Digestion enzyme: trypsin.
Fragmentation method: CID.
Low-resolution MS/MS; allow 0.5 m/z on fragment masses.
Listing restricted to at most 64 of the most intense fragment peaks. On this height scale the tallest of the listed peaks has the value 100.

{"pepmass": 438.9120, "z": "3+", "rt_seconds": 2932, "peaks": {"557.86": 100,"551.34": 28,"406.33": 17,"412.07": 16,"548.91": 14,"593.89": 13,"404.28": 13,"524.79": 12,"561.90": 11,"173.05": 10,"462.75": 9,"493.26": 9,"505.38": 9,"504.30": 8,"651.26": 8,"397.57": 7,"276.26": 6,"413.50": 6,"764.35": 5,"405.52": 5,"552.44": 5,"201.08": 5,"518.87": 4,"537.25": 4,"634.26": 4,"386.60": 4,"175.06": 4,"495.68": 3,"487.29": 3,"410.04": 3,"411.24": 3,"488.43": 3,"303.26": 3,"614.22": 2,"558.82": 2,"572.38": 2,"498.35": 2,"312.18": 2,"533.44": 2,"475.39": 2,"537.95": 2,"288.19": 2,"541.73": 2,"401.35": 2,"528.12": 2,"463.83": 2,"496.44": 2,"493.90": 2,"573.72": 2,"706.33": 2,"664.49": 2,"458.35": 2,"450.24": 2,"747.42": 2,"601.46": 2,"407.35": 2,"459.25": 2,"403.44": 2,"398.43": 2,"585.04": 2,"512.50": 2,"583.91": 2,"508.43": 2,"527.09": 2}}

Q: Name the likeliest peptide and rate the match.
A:
- KLM(ox)DFLFTKR, confident, 99%

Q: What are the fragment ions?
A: 175.06 y_1, 303.26 y_2, 404.28 y_3, 406.33 y_6^2, 504.30 b_4, 537.25 y_8^2, 551.34 y_4, 552.44 y_4+i, 561.90 b_9-18^2, 593.89 y_9^2, 634.26 b_5-17, 651.26 b_5, 764.35 b_6

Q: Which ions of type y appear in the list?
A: y1, y2, y3, y4, y6, y8 and y9.

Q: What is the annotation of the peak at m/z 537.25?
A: m/z 537.25: y_8^2, the last 8 residues (MDFLFTKR), charge 2+.

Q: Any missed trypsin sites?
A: The chain stayed uncut after K1 and K9, which makes 2.